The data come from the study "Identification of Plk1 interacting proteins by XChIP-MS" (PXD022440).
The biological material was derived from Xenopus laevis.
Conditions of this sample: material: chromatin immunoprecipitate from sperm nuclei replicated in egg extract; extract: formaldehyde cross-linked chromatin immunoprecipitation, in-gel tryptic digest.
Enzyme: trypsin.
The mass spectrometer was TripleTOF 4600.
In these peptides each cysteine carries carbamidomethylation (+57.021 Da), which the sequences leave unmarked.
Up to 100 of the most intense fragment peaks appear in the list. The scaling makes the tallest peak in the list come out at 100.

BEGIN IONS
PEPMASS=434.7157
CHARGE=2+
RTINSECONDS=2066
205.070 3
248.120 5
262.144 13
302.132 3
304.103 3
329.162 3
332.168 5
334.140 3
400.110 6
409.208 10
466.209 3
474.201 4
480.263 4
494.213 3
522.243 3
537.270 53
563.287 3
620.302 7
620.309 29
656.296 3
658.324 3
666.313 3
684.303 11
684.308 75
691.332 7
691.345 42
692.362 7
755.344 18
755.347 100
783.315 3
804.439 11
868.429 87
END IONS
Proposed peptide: IAM[Oxidation]GAFDK
Confidence in the match: 99%
Formula: C38H61N9O12S
Calculated monoisotopic mass: 867.4160 Da
Precursor mass error: +0.9 ppm
Matched intensity: 51%
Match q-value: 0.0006
Measured neutral mass: 867.417 Da
Peak labels: 868.429 [precursor], 537.270 [y5], 691.345 [y7-CH4SO], 620.309 [y6-CH4SO], 755.344 [y7], 262.144 [y2], 684.303 [y6], 409.208 [y3], 332.168 [b3], 334.140 [y6-NH3++], 658.324 [b7-CH4SO]